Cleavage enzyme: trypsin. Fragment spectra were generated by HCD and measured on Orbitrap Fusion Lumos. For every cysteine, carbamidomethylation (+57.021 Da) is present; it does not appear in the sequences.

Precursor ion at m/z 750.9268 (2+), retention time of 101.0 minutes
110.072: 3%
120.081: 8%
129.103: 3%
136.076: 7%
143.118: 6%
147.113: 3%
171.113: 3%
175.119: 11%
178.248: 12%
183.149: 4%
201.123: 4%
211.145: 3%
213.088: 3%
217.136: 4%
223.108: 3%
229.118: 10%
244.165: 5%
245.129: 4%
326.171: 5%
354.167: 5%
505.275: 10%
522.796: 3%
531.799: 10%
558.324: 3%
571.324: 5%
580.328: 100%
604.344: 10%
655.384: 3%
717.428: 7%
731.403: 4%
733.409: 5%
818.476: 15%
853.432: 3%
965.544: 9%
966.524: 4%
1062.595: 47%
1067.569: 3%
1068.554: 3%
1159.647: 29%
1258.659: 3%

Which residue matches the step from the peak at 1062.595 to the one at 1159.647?
Delta = 97.052; match: proline (P) (residue mass 97.053).

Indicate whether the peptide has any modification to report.
Nope.

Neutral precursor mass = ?
Mass (neutral) 1499.839 Da, computed as (m/z − 1.00728) × 2.

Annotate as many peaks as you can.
[(120.08, "immonium F"), (175.12, "y1"), (183.15, "internal LP-CO"), (201.12, "a2"), (211.15, "internal LP"), (217.14, "internal PF-CO"), (229.12, "b2"), (245.13, "internal PF"), (326.17, "internal DLP"), (505.28, "y5"), (522.80, "y10-H2O++"), (531.80, "y10++"), (571.32, "y11-H2O++"), (580.33, "y11++"), (604.34, "y6"), (655.38, "internal PPFTLV"), (717.43, "y7"), (818.48, "y8"), (965.54, "y9"), (1062.60, "y10"), (1159.65, "y11")]

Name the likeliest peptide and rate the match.
LDLPPFTLVGATTR [0.99]

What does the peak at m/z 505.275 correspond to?
m/z 505.275, ion y5, the last 5 residues (GATTR), charge 1+.

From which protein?
Holliday junction branch migration complex subunit RuvB (ruvB, Q2RHT7), residues 149 to 162; it is shared, with other genes numbering 1.